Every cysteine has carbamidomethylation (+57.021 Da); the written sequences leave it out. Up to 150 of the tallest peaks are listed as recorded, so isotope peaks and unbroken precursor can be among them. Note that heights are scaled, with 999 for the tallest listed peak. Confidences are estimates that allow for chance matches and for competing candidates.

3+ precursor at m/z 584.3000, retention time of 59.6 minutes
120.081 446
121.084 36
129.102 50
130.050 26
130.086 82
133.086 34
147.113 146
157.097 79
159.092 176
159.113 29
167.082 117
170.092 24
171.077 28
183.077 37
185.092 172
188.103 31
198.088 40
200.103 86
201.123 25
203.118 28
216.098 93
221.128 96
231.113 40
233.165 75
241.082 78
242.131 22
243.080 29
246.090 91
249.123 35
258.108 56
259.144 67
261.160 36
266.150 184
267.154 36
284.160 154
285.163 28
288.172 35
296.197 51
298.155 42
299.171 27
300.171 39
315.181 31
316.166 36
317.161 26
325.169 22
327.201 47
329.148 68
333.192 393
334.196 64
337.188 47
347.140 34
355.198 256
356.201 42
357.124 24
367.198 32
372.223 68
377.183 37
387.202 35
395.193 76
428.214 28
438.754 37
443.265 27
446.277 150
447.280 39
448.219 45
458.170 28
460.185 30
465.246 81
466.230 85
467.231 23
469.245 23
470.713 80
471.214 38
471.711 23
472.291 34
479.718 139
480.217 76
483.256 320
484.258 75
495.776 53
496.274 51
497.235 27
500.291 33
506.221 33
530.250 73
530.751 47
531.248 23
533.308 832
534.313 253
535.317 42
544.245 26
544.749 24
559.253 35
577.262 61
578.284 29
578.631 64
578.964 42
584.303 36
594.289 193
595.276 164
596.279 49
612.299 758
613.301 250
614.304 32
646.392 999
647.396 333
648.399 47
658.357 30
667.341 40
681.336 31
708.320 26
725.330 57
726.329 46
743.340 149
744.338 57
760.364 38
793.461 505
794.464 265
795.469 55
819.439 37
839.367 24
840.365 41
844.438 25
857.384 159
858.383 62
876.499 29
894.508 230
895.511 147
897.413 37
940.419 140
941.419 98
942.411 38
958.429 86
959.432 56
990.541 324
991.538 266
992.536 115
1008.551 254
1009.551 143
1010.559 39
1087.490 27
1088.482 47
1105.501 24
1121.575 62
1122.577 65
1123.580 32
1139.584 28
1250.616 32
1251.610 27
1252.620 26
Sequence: PSVAQEMNTFISLWK (confidence 99%)
Mods: none
Molecular formula: C80H123N19O23S
Bond coverage: 13 of 14
Protein match: Dynein axonemal intermediate chain 7 (DNAI7, Q6TDU7)
Order not shown by the fragments: P1-S2
Interpreted peaks:
immonium F	120.08
immonium F M+1	121.08
y1-H2O	129.10
y1-NH3	130.09
y1	147.11
a2	157.10
immonium W	159.09
b2-H2O	167.08
b2	185.09
internal NT-CO	188.10
internal NT-H2O	198.09
internal AQ	200.10
internal IS	201.12
internal NT	216.10
internal TF-CO	221.13
internal TF-H2O	231.11
internal FI-CO	233.17
internal MN	246.09
internal TF	249.12
internal QE	258.11
internal FI	261.16
b3-H2O	266.15
b3-H2O M+1	267.15
b3	284.16
b3 M+1	285.16
internal VAQ	299.17
internal LW	300.17
y2-H2O	315.18
y2-NH3	316.17
a4	327.20
internal AQE	329.15
y2	333.19
y2 M+1	334.20
b4-H2O	337.19
internal MNT	347.14
b4	355.20
b4 M+1	356.20
internal SLW	387.20
internal VAQE	428.21
y7-H2O++	438.75
y3	446.28
y3 M+1	447.28
internal AQEM	460.19
b5-H2O	465.25
b5-NH3	466.23
b5-NH3 M+1	467.23
b5	483.26
b5 M+1	484.26
y8-H2O++	495.78
y8-H2O++ M+1	496.27
y4	533.31
y4 M+1	534.31
y4 M+2	535.32
prec+++	584.30
b6-H2O	594.29
b6-NH3	595.28
b6-NH3 M+1	596.28
b6	612.30
b6 M+1	613.30
b6 M+2	614.30
y5	646.39
y5 M+1	647.40
y5 M+2	648.40
b7-H2O	725.33
b7-H2O M+1	726.33
b7	743.34
b7 M+1	744.34
y6	793.46
y6 M+1	794.46
y6 M+2	795.47
b8-H2O	839.37
b8	857.38
b8 M+1	858.38
y7-H2O	876.50
y7	894.51
y7 M+1	895.51
b9-H2O	940.42
b9-H2O M+1	941.42
b9	958.43
b9 M+1	959.43
y8-H2O	990.54
y8-H2O M+1	991.54
y8-H2O M+2	992.54
y8	1008.55
y8 M+1	1009.55
y8 M+2	1010.56
b10-H2O	1087.49
b10-NH3	1088.48
b10	1105.50
y9-H2O	1121.58
y9-H2O M+1	1122.58
y9-H2O M+2	1123.58
y9	1139.58
y10-H2O	1250.62
y10-H2O M+1	1251.61
y10-H2O M+2	1252.62

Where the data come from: The sample derives from Homo sapiens. Ions fragmented via HCD.